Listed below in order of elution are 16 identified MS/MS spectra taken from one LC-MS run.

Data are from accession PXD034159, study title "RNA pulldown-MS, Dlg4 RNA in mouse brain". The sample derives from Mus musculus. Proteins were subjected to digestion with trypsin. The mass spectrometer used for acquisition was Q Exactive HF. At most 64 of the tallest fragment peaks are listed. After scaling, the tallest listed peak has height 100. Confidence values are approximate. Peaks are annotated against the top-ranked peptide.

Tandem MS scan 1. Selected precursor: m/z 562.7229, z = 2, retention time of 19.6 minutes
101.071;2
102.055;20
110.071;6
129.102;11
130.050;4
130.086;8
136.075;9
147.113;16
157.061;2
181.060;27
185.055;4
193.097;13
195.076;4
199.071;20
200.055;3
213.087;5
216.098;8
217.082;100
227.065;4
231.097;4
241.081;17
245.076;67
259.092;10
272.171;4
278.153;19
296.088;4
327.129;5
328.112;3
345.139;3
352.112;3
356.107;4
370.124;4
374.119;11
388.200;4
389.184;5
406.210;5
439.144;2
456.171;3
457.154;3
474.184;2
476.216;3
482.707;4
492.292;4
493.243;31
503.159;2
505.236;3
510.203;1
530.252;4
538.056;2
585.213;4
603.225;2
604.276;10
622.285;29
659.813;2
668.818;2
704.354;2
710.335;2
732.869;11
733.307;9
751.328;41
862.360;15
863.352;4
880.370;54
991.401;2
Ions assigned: [(147.11, "y_1+"), (278.15, "y_2+"), (406.21, "y_3+"), (493.24, "y_4+"), (622.29, "y_5+"), (751.33, "y_6+"), (880.37, "y_7+"), (245.08, "b_2+"), (374.12, "b_3+"), (503.16, "b_4+"), (129.10, "y_1-H2O+"), (130.09, "y_1-NH3+"), (388.20, "y_3-H2O+"), (389.18, "y_3-NH3+"), (476.22, "y_4-NH3+"), (604.28, "y_5-H2O+"), (862.36, "y_7-H2O+"), (991.40, "y_8-H2O+"), (227.07, "b_2-H2O+"), (356.11, "b_3-H2O+"), (217.08, "a_2+"), (216.10, "int SQ"), (231.10, "int EE-CO"), (241.08, "int EE-H2O"), (259.09, "int EE"), (327.13, "int ESQ-H2O"), (345.14, "int ESQ"), (474.18, "int EESQ"), (101.07, "Imm-Q"), (102.06, "Imm-E")]
Assignment: DEEEESQMK
Certainty: 99%
Error: -2.4 ppm
Bonds covered: 7 of 8
Order taken from the database: D1-E2

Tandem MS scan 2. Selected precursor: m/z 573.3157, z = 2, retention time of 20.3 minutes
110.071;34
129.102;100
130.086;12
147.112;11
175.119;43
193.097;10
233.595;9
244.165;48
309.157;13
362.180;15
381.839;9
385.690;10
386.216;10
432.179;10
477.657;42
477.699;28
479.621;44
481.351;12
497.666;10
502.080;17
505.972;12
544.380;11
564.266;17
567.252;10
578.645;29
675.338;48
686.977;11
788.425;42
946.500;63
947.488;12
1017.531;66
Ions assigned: [(175.12, "y_1+"), (386.22, "y_3+"), (675.34, "y_6+"), (788.43, "y_7+"), (946.50, "y_9+"), (1017.53, "y_10+")]
Assignment: KAGTITSTPNR
Certainty: 99%
Error: -2.8 ppm
Bonds covered: 6 of 10
Order taken from the database: G3-T4, T6-T8, P9-N10

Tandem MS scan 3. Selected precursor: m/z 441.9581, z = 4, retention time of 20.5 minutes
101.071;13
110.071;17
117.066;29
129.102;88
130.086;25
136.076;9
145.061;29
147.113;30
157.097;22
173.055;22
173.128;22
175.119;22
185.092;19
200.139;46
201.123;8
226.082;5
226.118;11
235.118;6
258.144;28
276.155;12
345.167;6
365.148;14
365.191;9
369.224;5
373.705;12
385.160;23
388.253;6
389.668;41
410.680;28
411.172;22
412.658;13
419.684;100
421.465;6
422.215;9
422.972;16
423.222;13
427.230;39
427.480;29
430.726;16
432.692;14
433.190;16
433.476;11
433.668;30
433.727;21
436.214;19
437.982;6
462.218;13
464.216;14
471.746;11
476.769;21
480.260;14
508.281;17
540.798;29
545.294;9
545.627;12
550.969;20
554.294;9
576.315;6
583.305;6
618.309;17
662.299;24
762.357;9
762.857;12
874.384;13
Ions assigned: [(147.11, "y_1+"), (276.16, "y_2+"), (462.22, "y_4+"), (874.38, "y_8+"), (662.30, "y_13++"), (762.36, "y_15++"), (145.06, "b_2+"), (129.10, "y_1-H2O+"), (130.09, "y_1-NH3+"), (258.14, "y_2-H2O+"), (117.07, "a_2+"), (110.07, "Imm-H"), (762.86, "y_15++ iso1")]
Assignment: GSPSLGASPHHSSTGEEK
Certainty: 90%
Error: -2.4 ppm
Bonds covered: 7 of 17
Order taken from the database: G1-S2, S4-L5, G6-H10, H11-T14, G15-E16

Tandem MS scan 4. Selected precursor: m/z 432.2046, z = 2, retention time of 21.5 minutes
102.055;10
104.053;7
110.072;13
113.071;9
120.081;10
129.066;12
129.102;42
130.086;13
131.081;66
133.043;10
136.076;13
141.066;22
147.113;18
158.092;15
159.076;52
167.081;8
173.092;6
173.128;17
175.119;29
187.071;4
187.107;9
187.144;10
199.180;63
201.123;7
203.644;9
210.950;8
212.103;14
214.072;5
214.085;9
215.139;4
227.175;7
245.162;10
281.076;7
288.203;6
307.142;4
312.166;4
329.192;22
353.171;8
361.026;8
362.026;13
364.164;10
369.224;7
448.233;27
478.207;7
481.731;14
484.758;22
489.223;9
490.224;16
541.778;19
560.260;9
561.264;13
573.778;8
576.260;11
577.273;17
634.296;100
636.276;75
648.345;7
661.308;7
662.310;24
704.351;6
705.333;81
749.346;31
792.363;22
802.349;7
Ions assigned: [(175.12, "y_1+"), (288.20, "y_2+"), (448.23, "y_3+"), (577.27, "y_4+"), (634.30, "y_5+"), (705.33, "y_6+"), (353.17, "y_6++"), (792.36, "y_7+"), (159.08, "b_2+"), (158.09, "y_1-NH3+"), (141.07, "b_2-H2O+"), (212.10, "b_3-H2O+"), (131.08, "a_2+"), (129.07, "int AG"), (187.07, "int GE"), (102.06, "Imm-E"), (133.04, "Imm-C(cam)")]
Assignment: ASAGEC(+57.02)LR
Certainty: 99%
Error: -2.4 ppm
Bonds covered: 7 of 7
Order taken from the database: none

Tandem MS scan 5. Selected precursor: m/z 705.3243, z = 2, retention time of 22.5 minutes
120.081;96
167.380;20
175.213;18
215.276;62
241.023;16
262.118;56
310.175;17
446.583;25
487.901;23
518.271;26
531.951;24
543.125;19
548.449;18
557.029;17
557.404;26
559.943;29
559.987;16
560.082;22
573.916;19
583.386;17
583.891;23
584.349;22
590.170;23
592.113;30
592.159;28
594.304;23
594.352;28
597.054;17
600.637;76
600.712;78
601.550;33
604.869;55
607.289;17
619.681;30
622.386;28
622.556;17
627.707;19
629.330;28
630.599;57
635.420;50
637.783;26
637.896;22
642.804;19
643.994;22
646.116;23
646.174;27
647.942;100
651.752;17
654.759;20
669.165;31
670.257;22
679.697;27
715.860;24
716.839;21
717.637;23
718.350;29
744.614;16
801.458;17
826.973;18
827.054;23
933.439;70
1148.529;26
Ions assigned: [(310.18, "y_2+"), (518.27, "y_4+"), (718.35, "y_6+"), (933.44, "y_8+"), (1148.53, "y_10+"), (262.12, "b_2+"), (120.08, "Imm-F")]
Assignment: FNSQSQAEAHYK
Certainty: 90%
Error: -2.2 ppm
Bonds covered: 5 of 11
Order taken from the database: F1-N2, S3-Q4, S5-Q6, A7-E8, A9-H10, Y11-K12

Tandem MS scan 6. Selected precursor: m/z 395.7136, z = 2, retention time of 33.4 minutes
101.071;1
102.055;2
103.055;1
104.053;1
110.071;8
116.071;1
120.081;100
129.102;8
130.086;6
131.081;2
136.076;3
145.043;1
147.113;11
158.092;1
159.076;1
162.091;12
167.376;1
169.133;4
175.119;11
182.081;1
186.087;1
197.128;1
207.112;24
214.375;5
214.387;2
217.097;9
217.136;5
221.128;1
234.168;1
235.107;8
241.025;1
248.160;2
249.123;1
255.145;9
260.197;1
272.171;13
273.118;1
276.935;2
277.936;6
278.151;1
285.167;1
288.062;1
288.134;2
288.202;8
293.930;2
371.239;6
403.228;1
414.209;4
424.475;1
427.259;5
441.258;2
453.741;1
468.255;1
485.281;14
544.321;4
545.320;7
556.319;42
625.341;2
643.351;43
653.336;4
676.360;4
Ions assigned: [(175.12, "y_1+"), (272.17, "y_2+"), (371.24, "y_3+"), (485.28, "y_4+"), (556.32, "y_5+"), (643.35, "y_6+"), (235.11, "b_2+"), (158.09, "y_1-NH3+"), (255.15, "y_2-NH3+"), (468.26, "y_4-NH3+"), (625.34, "y_6-H2O+"), (217.10, "b_2-H2O+"), (288.13, "b_3-H2O+"), (207.11, "a_2+"), (278.15, "a_3+"), (131.08, "int SA-CO"), (159.08, "int SA"), (169.13, "int VP-CO"), (186.09, "int AN"), (197.13, "int VP"), (273.12, "int SAN"), (120.08, "Imm-F")]
Assignment: FSANVPR
Certainty: 99%
Error: -0.9 ppm
Bonds covered: 6 of 6
Order taken from the database: none

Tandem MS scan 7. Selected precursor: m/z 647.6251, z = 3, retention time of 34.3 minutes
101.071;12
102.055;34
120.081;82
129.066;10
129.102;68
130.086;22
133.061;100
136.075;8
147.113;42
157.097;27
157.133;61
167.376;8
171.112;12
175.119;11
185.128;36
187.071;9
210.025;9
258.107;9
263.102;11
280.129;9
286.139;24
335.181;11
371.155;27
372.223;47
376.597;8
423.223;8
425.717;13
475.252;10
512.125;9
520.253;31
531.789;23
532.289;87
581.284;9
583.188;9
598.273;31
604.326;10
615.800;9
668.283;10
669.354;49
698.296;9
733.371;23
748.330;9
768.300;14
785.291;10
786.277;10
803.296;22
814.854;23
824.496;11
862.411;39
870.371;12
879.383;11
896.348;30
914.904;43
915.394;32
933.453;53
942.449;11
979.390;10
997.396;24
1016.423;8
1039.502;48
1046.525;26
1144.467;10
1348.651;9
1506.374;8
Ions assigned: [(147.11, "y_1+"), (372.22, "y_4+"), (669.35, "y_7+"), (335.18, "y_7++"), (942.45, "y_10+"), (1039.50, "y_11+"), (520.25, "y_11++"), (258.11, "b_2+"), (803.30, "b_7+"), (129.10, "y_1-H2O+"), (130.09, "y_1-NH3+"), (785.29, "b_7-H2O+"), (101.07, "a_1+"), (371.16, "int PTGD"), (102.06, "Imm-E")]
Assignment: QEGAC(+57.02)QEVPTGDPAEPGAK
Certainty: 90%
Error: -2.4 ppm
Bonds covered: 7 of 18
Order taken from the database: Q1-E2, G3-E7, T10-D12, P13-E15, P16-A18

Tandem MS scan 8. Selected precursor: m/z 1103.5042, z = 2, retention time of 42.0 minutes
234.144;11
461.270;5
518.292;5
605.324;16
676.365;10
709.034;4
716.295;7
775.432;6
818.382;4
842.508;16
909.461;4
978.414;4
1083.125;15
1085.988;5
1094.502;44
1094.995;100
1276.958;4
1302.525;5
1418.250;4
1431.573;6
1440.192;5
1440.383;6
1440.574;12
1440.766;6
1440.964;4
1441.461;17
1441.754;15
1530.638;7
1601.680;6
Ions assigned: [(234.14, "y_2+"), (461.27, "y_4+"), (518.29, "y_5+"), (605.32, "y_6+"), (676.37, "y_7+"), (775.43, "y_8+"), (818.38, "y_15++"), (1302.53, "b_11+"), (1431.57, "b_12+"), (716.30, "b_12++"), (1530.64, "b_13+"), (1601.68, "b_14+"), (978.41, "b_18-NH3++"), (1094.50, "precursor-H2O++"), (1095.00, "precursor-NH3++")]
Assignment: QAQQDRDEMAEEVASGNLSK
Certainty: 90%
Error: -1.3 ppm
Bonds covered: 8 of 19
Order taken from the database: Q1-D5, R6-E11, N17-L18, S19-K20

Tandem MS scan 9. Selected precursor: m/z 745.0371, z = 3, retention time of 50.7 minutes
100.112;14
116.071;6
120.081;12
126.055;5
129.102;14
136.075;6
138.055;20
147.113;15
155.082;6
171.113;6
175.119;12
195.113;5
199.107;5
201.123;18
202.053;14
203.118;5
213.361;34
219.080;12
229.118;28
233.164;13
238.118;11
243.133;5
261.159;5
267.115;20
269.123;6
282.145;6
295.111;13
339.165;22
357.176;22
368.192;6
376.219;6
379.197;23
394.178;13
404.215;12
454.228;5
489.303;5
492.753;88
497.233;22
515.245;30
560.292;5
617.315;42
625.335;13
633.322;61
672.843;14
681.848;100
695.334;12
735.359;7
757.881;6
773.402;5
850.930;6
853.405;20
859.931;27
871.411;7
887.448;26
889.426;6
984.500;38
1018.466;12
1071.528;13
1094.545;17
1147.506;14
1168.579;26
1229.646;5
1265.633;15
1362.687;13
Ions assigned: [(175.12, "y_1+"), (560.29, "y_5+"), (617.32, "y_6+"), (773.40, "y_8+"), (887.45, "y_10+"), (984.50, "y_11+"), (492.75, "y_11++"), (1071.53, "y_12+"), (1168.58, "y_13+"), (1265.63, "y_14+"), (633.32, "y_14++"), (1362.69, "y_15+"), (681.85, "y_15++"), (859.93, "y_19++"), (357.18, "b_4+"), (515.25, "b_6+"), (871.41, "b_10+"), (672.84, "y_15-H2O++"), (850.93, "y_19-H2O++"), (238.12, "b_3-H2O+"), (339.17, "b_4-H2O+"), (497.23, "b_6-H2O+"), (853.41, "b_10-H2O+"), (155.08, "int PG"), (171.11, "int PT-CO"), (195.11, "int PP"), (199.11, "int PT"), (269.12, "int PGGG"), (282.15, "int PPS"), (368.19, "int PGGGV"), (379.20, "int PPPS"), (454.23, "int PTGTP")]
Assignment: ASPTGTPGTTPPPSPGGGVGGAAWR
Certainty: 99%
Error: -1.3 ppm
Bonds covered: 12 of 24
Order taken from the database: A1-T4, G5-T6, P7-T10, G18-V19, G21-W24

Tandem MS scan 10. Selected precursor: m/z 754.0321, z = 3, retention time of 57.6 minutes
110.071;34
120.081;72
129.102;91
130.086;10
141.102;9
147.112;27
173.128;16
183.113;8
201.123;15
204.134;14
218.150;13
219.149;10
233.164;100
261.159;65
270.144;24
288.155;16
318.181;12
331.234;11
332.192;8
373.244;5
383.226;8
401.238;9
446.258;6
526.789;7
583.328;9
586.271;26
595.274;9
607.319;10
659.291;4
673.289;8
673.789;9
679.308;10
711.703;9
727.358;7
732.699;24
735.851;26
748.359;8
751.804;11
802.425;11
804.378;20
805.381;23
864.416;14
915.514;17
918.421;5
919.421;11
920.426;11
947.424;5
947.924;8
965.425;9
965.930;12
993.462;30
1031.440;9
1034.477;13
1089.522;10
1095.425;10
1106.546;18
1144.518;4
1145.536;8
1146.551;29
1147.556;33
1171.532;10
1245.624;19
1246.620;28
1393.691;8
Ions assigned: [(147.11, "y_1+"), (218.15, "y_2+"), (331.23, "y_3+"), (446.26, "y_4+"), (802.43, "y_7+"), (915.51, "y_8+"), (526.79, "y_9++"), (583.33, "y_10++"), (1095.43, "b_9+"), (673.29, "b_11++"), (965.43, "b_16++"), (129.10, "y_1-H2O+"), (130.09, "y_1-NH3+"), (201.12, "y_2-NH3+"), (183.11, "b_2-NH3+"), (1144.52, "b_10-CH4SO+"), (732.70, "precursor-CH4SO+++"), (748.36, "precursor-NH3+++"), (110.07, "Imm-H"), (673.79, "b_11++ iso1"), (965.93, "b_16++ iso1")]
Assignment: KAM(+15.99)EVEM(+15.99)EDLHLQIDDIAK
Certainty: 90%
Error: -0.8 ppm
Bonds covered: 8 of 18
Order taken from the database: K1-D9, Q13-D15

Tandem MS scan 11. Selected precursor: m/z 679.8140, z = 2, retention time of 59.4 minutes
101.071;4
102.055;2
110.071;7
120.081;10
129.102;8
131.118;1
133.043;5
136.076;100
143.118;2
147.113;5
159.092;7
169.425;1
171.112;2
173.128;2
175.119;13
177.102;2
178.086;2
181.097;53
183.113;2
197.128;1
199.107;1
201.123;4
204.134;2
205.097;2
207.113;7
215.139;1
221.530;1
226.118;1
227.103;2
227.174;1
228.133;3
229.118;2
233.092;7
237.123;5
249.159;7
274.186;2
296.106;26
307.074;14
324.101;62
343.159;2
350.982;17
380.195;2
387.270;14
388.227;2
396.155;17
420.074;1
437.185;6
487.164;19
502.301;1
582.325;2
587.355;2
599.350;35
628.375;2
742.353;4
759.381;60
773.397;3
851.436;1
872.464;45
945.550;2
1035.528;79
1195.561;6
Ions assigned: [(175.12, "y_1+"), (274.19, "y_2+"), (387.27, "y_3+"), (502.30, "y_4+"), (599.35, "y_5+"), (759.38, "y_6+"), (380.20, "y_6++"), (872.46, "y_7+"), (1035.53, "y_8+"), (1195.56, "y_9+"), (324.10, "b_2+"), (487.16, "b_3+"), (582.33, "y_5-NH3+"), (742.35, "y_6-NH3+"), (296.11, "a_2+"), (201.12, "int DI-CO"), (229.12, "int DI"), (437.19, "int C(+57.02)YI"), (133.04, "Imm-C(cam)"), (136.08, "Imm-Y")]
Assignment: YC(+57.02)YIC(+57.02)PDIVR
Certainty: 99%
Error: -1.8 ppm
Bonds covered: 9 of 9
Order taken from the database: none

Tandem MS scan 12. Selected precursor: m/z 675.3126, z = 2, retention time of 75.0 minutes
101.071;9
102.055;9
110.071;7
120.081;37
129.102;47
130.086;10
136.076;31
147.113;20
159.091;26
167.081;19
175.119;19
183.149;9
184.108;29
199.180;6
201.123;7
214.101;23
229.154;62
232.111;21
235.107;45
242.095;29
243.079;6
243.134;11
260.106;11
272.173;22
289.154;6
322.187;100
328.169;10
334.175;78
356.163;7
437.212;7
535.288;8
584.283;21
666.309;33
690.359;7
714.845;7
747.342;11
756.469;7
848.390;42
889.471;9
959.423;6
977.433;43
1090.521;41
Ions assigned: [(175.12, "y_1+"), (322.19, "y_2+"), (437.21, "y_3+"), (584.28, "y_4+"), (747.34, "y_5+"), (848.39, "y_6+"), (977.43, "y_7+"), (1090.52, "y_8+"), (260.11, "b_2+"), (959.42, "y_7-H2O+"), (242.10, "b_2-H2O+"), (243.08, "b_2-NH3+"), (356.16, "b_3-NH3+"), (101.07, "a_1+"), (232.11, "a_2+"), (666.31, "precursor-H2O++"), (243.13, "int IE"), (102.06, "Imm-E"), (120.08, "Imm-F"), (136.08, "Imm-Y")]
Assignment: QMIETYFDFR
Certainty: 99%
Error: -1.1 ppm
Bonds covered: 8 of 9
Order taken from the database: Q1-M2

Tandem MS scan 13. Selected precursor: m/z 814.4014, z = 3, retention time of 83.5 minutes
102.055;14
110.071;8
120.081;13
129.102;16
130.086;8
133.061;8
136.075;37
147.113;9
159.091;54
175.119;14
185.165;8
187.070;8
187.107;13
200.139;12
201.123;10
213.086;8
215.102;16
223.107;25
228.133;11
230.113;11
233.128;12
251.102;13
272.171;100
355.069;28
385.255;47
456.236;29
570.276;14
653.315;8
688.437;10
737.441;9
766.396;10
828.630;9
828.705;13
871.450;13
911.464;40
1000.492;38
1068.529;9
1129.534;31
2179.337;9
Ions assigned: [(175.12, "y_1+"), (272.17, "y_2+"), (385.26, "y_3+"), (871.45, "y_7+"), (1000.49, "y_8+"), (1129.53, "y_9+"), (570.28, "b_5+"), (653.32, "b_6-H2O+"), (766.40, "b_7-H2O+"), (102.06, "Imm-E")]
Assignment: TPEELTILGETQEEEDEILPR
Certainty: 90%
Error: -1.4 ppm
Bonds covered: 7 of 20
Order taken from the database: T1-L5, T6-Q12, E15-I18

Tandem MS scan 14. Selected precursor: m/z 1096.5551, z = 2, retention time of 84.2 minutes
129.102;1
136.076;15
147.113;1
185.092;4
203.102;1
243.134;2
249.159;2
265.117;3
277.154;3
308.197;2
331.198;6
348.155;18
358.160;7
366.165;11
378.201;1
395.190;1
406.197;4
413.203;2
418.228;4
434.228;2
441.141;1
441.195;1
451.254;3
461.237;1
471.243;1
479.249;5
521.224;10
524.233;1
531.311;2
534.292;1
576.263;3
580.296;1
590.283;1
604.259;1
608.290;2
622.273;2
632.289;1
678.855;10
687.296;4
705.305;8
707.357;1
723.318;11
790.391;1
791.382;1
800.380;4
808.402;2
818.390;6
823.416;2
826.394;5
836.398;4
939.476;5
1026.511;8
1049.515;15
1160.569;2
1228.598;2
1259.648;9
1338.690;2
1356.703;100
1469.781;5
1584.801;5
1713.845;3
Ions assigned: [(147.11, "y_1+"), (331.20, "y_3+"), (418.23, "y_4+"), (531.31, "y_5+"), (823.42, "y_7+"), (1049.52, "y_9+"), (1259.65, "y_11+"), (1356.70, "y_12+"), (678.86, "y_12++"), (1469.78, "y_13+"), (1584.80, "y_14+"), (1713.85, "y_15+"), (203.10, "b_2+"), (366.17, "b_3+"), (479.25, "b_4+"), (608.29, "b_5+"), (723.32, "b_6+"), (836.40, "b_7+"), (129.10, "y_1-H2O+"), (1338.69, "y_12-H2O+"), (185.09, "b_2-H2O+"), (348.16, "b_3-H2O+"), (461.24, "b_4-H2O+"), (590.28, "b_5-H2O+"), (705.31, "b_6-H2O+"), (818.39, "b_7-H2O+"), (451.25, "a_4+"), (580.30, "a_5+"), (808.40, "a_7+"), (243.13, "int LE"), (249.16, "int YL-CO"), (265.12, "int TY"), (277.15, "int YL"), (308.20, "int LPP"), (358.16, "int LED"), (378.20, "int TYL"), (406.20, "int YLE"), (471.24, "int LEDL"), (521.22, "int YLED"), (534.29, "int PPLPE"), (632.29, "int PEYEL"), (136.08, "Imm-Y")]
Assignment: TTYLEDLPPLPEYELSPSK
Certainty: 99%
Error: +0.9 ppm
Bonds covered: 13 of 18
Order taken from the database: P9-L10, P11-E12, Y13-E14, P17-S18

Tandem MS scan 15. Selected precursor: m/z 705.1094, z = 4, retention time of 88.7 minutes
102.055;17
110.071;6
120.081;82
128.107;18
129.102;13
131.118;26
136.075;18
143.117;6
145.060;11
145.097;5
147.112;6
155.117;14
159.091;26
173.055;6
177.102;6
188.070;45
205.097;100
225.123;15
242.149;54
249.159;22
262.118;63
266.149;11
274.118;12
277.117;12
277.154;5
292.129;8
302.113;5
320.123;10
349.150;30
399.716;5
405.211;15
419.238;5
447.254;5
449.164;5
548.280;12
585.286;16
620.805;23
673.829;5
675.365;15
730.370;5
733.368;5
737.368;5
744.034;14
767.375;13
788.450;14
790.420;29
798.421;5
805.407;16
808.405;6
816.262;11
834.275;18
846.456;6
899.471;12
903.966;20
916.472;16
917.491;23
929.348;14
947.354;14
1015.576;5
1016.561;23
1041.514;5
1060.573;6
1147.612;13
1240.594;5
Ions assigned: [(419.24, "y_3+"), (548.28, "y_4+"), (798.42, "y_6+"), (399.72, "y_6++"), (899.47, "y_7+"), (673.83, "y_11++"), (730.37, "y_12++"), (903.97, "y_15++"), (1041.51, "y_17++"), (767.38, "y_19+++"), (242.15, "b_2+"), (405.21, "b_3+"), (225.12, "b_2-NH3+"), (102.06, "Imm-E"), (110.07, "Imm-H"), (120.08, "Imm-F"), (136.08, "Imm-Y")]
Assignment: LQYLAFM(+15.99)QPHLLGNEFTHLEFPR
Certainty: 99%
Error: -0.8 ppm
Bonds covered: 11 of 22
Order taken from the database: L1-Q2, A5-F6, M7-Q8, P9-L11, G13-F16, H18-L19, F21-R23

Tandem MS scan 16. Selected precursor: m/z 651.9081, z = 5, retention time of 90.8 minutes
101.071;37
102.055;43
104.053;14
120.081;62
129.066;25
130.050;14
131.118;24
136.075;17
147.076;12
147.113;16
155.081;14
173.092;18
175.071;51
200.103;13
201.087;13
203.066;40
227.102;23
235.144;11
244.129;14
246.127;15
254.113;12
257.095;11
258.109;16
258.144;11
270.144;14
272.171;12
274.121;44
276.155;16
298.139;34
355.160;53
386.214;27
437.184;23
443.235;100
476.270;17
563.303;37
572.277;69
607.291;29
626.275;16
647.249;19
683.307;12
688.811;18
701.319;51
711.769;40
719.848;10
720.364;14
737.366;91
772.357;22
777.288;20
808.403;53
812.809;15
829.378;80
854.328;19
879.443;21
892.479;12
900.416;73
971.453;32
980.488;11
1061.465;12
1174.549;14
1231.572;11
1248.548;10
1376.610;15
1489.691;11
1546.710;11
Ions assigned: [(272.17, "y_2+"), (386.21, "y_4+"), (443.24, "y_5+"), (572.28, "y_6+"), (701.32, "y_7+"), (772.36, "y_8+"), (829.38, "y_9+"), (900.42, "y_10+"), (971.45, "y_11+"), (719.85, "y_15++"), (203.07, "b_2+"), (1248.55, "b_11+"), (1376.61, "b_12+"), (688.81, "b_12++"), (1489.69, "b_13+"), (1546.71, "b_14+"), (683.31, "y_7-H2O+"), (298.14, "b_3-H2O+"), (355.16, "b_4-H2O+"), (175.07, "a_2+"), (129.07, "int AG"), (155.08, "int GP"), (173.09, "int AE-CO"), (200.10, "int AQ"), (201.09, "int AE"), (227.10, "int PE"), (258.11, "int EQ"), (258.14, "int SLG"), (626.28, "int PSSPEQ"), (101.07, "Imm-Q"), (102.06, "Imm-E"), (120.08, "Imm-F"), (136.08, "Imm-Y")]
Assignment: DSLGDFIEHYAQLGPSSPEQLAAGAEEGGGPR
Certainty: 90%
Error: -2.3 ppm
Bonds covered: 15 of 31
Order taken from the database: D1-S2, L3-A11, P15-S17, P18-L21, P31-R32